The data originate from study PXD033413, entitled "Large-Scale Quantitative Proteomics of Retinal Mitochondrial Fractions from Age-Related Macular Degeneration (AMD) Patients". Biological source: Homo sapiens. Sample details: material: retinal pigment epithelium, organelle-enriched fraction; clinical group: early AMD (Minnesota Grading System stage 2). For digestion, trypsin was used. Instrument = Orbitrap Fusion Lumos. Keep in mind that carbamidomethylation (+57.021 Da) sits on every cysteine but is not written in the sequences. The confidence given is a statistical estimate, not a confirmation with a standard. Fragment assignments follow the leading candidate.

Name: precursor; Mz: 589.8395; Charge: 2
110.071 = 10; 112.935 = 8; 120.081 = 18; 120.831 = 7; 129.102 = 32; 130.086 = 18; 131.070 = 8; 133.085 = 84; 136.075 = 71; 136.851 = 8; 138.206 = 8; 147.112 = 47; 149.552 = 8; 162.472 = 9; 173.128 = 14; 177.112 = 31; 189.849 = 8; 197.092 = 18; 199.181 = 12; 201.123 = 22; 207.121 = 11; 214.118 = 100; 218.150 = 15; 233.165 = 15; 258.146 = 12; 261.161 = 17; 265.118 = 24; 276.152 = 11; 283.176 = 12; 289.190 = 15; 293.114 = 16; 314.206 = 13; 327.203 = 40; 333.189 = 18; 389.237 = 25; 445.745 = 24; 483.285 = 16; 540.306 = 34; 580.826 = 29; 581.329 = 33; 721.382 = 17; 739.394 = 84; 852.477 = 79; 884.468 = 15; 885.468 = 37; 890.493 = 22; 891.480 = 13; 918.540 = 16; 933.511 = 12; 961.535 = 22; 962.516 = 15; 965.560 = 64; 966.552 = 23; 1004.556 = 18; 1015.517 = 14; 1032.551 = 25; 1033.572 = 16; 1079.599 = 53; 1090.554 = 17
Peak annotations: 147.11 y1 +K; 218.15 y2 +A; 289.19 y3 +A; 739.39 y7; 852.48 y8 +L; 965.56 y9 +L; 483.29 y9(2+); 1079.60 y10 +N; 540.31 y10(2+); 214.12 b2 +VN; 327.20 b3 +L; 890.49 b8; 961.54 b9 +A; 129.10 y1-18; 130.09 y1-17; 201.12 y2-17; 721.38 y7-18; 197.09 b2-17; 580.83 precursor-18(2+); 581.33 precursor-17(2+); 314.21 LLS internal
Putative peptide: VNLLSVLEAAK with a sodium ion in place of a proton (+21.982 Da); the site is not settled 90%
Observed mass: 1177.664 Da